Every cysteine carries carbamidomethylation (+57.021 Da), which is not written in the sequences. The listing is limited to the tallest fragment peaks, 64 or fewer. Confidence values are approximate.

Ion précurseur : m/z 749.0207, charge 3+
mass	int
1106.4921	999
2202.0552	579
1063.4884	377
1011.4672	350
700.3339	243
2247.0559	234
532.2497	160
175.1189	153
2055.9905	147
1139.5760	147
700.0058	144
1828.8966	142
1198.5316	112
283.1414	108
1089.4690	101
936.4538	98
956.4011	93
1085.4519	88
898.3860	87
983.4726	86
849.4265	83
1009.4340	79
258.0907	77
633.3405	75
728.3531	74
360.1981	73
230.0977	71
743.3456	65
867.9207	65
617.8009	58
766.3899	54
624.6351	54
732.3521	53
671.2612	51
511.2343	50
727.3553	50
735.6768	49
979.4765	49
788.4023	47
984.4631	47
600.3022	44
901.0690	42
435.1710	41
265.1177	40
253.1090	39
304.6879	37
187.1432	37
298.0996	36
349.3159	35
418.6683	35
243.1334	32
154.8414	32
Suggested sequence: FPEHCGIGIKPCSEEGTK[Carbamyl]R
Confidence in the match: very likely, 85%
Close rivals: none of these - long shot, 15%
Modified residues: carbamylation on K18; Elemental formula: C94H149N29O31S2; Calculated mass: 2244.0416 Da; Bond coverage: 10 of 18; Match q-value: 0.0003; Neutral mass: 2244.040 Da; Order not fixed by the main ion series: P2-E3, G6-G8, C12-E14, E15-K18
Ions assigned:
* 175.12 = y(1)
* 511.23 = b(4)
* 617.80 = y(10) 2+
* 624.64 = y(16) 3+
* 633.34 = y(5)
* 671.26 = b(5)
* 700.01 = y(18) 3+
* 700.33 = y(18) 3+ isotope
* 743.35 = p-NH3 3+
* 867.92 = y(15) 2+
* 898.39 = b(8)
* 936.45 = y(16) 2+
* 1009.43 = y(8)
* 1011.47 = b(9)
* 1089.47 = y(9)-NH3
* 1106.49 = y(9)
* 1139.58 = b(10)

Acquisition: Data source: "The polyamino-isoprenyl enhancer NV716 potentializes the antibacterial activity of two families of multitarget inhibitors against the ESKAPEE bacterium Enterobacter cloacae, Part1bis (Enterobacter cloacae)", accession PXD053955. The sample under study is from Enterobacter cloacae. Cells treated overnight with probe plus NV716 were bead-lysed, clicked to desthiobiotin-PEG3-azide and enriched on streptavidin. Proteins ran briefly into a NuPAGE gel and were trypsin digested. LC-MS/MS ran on a Q Exactive Plus with HCD, label-free quantification. Sample details: strain: ATCC 23355; material: cell lysate; extract: streptavidin enrichment of click-labelled proteins. Peptides were produced with trypsin as the protease. Run on Q Exactive Plus. Peaks come from MaxQuant's processed lists, in which most multiply charged fragments are given as 1+.